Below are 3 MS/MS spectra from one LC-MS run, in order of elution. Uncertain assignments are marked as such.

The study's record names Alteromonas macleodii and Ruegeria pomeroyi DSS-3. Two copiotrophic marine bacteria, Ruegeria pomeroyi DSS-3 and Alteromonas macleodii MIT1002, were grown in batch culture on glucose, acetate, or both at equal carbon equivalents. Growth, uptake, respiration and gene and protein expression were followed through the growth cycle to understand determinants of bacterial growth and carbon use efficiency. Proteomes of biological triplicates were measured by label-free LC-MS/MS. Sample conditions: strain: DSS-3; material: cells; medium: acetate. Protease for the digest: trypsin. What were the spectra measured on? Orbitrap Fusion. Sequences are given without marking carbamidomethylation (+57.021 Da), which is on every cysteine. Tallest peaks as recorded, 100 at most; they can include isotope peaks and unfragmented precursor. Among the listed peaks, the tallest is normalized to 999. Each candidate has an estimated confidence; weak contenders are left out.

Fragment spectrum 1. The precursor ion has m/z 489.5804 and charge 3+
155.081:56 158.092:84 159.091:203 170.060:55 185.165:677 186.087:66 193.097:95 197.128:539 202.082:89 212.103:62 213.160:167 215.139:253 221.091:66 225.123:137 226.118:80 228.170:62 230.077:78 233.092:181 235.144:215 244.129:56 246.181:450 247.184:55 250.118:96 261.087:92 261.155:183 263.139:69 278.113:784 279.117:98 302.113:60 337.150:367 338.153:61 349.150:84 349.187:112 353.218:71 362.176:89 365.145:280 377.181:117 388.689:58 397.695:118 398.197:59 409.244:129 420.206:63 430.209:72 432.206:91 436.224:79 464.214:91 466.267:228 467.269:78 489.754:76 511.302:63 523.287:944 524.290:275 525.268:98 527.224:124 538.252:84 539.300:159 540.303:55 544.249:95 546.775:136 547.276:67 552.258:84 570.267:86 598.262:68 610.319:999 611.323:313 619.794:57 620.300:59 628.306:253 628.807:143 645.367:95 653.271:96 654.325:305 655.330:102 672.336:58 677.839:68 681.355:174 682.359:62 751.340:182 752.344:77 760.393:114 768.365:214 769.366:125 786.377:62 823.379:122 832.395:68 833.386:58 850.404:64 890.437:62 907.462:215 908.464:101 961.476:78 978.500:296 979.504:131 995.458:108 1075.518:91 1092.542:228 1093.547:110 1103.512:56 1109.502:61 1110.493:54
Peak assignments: {"246.181": "y2 +VK", "409.244": "y3 +Y", "466.267": "y4 +G", "523.287": "y5 +G", "610.319": "y6 +S", "681.355": "y7 +A", "672.336": "b5", "786.377": "b6 +N", "228.170": "y2-H2O", "225.123": "b2-H2O", "353.218": "b3-H2O", "539.300": "b4-H2O", "654.325": "b5-H2O", "768.365": "b6-H2O", "420.206": "b7-H2O^2+", "464.214": "b8-NH3^2+", "215.139": "a2", "202.082": "int(SGG)", "278.113": "int(GGY)", "365.145": "int(SGGY)", "377.181": "int(GGYV)", "430.209": "int(KWD)", "544.249": "int(KWDN)", "159.091": "imm W", "247.184": "y2 iso1", "279.117": "int(GGY) iso1", "467.269": "y4 iso1", "524.290": "y5 iso1", "540.303": "b4-H2O iso1", "611.323": "y6 iso1", "655.330": "b5-H2O iso1", "682.359": "y7 iso1", "769.366": "b6-H2O iso1"}
Proposed sequence: ELKWDNASGGYVK (confidence 0.99)

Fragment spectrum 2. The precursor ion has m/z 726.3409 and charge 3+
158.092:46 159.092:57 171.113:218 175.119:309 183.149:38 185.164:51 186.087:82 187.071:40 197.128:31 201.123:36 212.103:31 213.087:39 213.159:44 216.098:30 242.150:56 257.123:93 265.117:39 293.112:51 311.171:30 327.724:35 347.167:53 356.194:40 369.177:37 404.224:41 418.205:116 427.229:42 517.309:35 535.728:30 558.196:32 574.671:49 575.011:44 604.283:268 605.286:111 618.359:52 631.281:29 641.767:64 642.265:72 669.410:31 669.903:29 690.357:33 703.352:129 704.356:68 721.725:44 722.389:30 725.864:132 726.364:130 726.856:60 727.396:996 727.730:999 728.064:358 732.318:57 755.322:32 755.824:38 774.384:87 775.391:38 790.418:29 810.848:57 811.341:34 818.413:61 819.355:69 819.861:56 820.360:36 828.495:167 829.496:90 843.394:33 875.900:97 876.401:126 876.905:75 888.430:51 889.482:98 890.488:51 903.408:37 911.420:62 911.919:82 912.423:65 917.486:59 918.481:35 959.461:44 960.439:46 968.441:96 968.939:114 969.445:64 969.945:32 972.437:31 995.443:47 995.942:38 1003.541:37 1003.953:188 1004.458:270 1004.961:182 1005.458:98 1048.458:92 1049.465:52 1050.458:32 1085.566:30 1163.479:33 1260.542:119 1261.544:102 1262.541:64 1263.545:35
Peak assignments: no ion series assigned
Proposed sequence: no reliable match

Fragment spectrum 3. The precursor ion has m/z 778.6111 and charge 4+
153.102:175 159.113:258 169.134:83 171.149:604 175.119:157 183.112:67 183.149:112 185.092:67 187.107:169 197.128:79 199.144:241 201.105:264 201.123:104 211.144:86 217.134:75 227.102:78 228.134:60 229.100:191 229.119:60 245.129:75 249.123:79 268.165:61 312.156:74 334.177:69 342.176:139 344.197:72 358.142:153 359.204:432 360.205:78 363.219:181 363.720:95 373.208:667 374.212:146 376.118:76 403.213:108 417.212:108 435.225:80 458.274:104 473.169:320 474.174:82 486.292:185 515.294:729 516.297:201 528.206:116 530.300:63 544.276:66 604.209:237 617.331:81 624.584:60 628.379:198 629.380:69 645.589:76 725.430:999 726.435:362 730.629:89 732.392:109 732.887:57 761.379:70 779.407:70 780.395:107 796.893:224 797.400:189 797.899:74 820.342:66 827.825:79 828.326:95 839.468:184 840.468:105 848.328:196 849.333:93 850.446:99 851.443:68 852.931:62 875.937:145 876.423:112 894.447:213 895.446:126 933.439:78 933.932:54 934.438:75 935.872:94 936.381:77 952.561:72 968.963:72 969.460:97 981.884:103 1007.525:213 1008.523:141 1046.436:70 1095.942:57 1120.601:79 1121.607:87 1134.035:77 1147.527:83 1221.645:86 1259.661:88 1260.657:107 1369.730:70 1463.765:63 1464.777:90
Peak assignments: {"175.119": "y1 +R", "359.204": "y3 +PS", "458.274": "y4 +V", "515.294": "y5 +G", "628.379": "y6 +L", "725.430": "y7 +P", "363.219": "y7^2+", "839.468": "y8 +N", "952.561": "y9 +L", "1259.661": "y11 +FC", "199.144": "b2 +VV", "342.176": "y3-NH3", "171.149": "a2", "268.165": "int(PLG)", "358.142": "int(PME)", "376.118": "int(MED)", "473.169": "int(PMED)", "544.276": "int(PFLAD)", "604.209": "int(PMEDM)", "360.205": "y3 iso1", "363.720": "y7^2+ iso1", "474.174": "int(PMED) iso1", "516.297": "y5 iso1", "629.380": "y6 iso1", "726.435": "y7 iso1", "840.468": "y8 iso1", "1260.657": "y11 iso1"}
Proposed sequence: VVPMEDMPFLADGTPVDFCLNPLGVPSR with a calcium ion in place of two protons (+37.947 Da) (unlocalised) (confidence 0.40); something else (confidence 0.60)